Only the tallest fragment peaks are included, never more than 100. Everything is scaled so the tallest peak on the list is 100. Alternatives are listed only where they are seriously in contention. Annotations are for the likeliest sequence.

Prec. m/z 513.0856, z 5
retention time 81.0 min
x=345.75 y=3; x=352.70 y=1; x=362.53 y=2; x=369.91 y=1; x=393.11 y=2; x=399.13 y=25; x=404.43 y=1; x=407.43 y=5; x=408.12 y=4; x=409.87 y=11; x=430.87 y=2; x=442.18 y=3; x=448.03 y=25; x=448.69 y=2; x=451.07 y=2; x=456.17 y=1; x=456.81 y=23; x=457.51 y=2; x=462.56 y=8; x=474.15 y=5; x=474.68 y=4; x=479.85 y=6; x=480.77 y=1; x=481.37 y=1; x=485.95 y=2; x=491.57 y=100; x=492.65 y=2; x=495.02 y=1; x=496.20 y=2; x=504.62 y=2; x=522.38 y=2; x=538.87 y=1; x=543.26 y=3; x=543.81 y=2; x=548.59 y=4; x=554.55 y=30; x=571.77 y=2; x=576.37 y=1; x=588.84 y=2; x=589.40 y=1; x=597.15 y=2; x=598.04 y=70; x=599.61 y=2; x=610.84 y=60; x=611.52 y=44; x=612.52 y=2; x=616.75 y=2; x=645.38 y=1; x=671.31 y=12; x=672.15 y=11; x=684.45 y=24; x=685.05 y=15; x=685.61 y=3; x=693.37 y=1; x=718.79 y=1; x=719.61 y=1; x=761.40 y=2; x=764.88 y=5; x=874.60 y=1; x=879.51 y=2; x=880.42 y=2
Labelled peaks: 598.04: y7^2+; 610.84: b8^2+; 554.55: b7^2+; 448.03: y8^3+; 684.45: b9^2+; 671.31: y8^2+; 409.87: y4^2+; 407.43: b5^2+
Proposed peptides:
#1 [TMTpro]-RPPSAFFLFC[Carbamidomethyl]SENRPK[TMTpro] | 99%
Elemental formula: C105[13C]14H183N27[15N]4O29S
Cleavages seen: 5 of 15
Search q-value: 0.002
Protein: High mobility group protein B2 (Hmgb2, P30681)
Measured neutral mass: 2560.392 Da
Order not fixed by the main ion series: R1-A5, C10-E12, N13-K16

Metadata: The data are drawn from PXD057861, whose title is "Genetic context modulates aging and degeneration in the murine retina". The sample was obtained from Mus musculus. Digestion: trypsin. The instrument was Orbitrap Eclipse, and the fragmentation method was CID. Expect fragment mass errors of up to 0.5 m/z.